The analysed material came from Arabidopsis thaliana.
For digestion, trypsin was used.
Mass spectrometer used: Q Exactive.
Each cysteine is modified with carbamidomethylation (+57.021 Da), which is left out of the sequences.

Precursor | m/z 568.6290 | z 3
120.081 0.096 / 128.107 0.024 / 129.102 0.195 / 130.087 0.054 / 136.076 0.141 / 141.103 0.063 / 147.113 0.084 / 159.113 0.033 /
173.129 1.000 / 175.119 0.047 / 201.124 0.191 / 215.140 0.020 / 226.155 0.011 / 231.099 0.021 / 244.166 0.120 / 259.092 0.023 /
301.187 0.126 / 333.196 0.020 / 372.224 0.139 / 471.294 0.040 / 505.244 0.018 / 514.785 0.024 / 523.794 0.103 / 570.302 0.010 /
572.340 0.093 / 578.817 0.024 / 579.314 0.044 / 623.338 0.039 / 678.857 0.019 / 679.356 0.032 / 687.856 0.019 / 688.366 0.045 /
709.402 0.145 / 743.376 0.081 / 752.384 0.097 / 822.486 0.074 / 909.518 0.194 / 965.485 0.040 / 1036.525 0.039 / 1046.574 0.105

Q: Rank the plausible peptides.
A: SLEEAQHSLHTVAGPK
P(correct): 99%

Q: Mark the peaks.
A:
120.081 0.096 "?" / 128.107 0.024 "?" / 129.102 0.195 "y1-H2O" / 130.087 0.054 "y1-NH3" / 136.076 0.141 "?" / 141.103 0.063 "?" / 147.113 0.084 "y1" / 159.113 0.033 "?" /
173.129 1.000 "a2" / 175.119 0.047 "?" / 201.124 0.191 "b2" / 215.140 0.020 "?" / 226.155 0.011 "y2-H2O" / 231.099 0.021 "internal-EE-CO" / 244.166 0.120 "y2" / 259.092 0.023 "internal-EE" /
301.187 0.126 "y3" / 333.196 0.020 "?" / 372.224 0.139 "y4" / 471.294 0.040 "y5" / 505.244 0.018 "?" / 514.785 0.024 "y10-H2O++" / 523.794 0.103 "y10++" / 570.302 0.010 "?" /
572.340 0.093 "y6" / 578.817 0.024 "y11-H2O++" / 579.314 0.044 "y11-NH3++" / 623.338 0.039 "y12++" / 678.857 0.019 "y13-H2O++" / 679.356 0.032 "y13-NH3++" / 687.856 0.019 "y13++" / 688.366 0.045 "?" /
709.402 0.145 "y7" / 743.376 0.081 "y14-H2O++" / 752.384 0.097 "y14++" / 822.486 0.074 "y8" / 909.518 0.194 "y9" / 965.485 0.040 "?" / 1036.525 0.039 "?" / 1046.574 0.105 "y10"

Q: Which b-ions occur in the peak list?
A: b2.

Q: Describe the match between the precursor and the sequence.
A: The theoretical value, m/z 568.6286, yields a relative error of +0.8 ppm.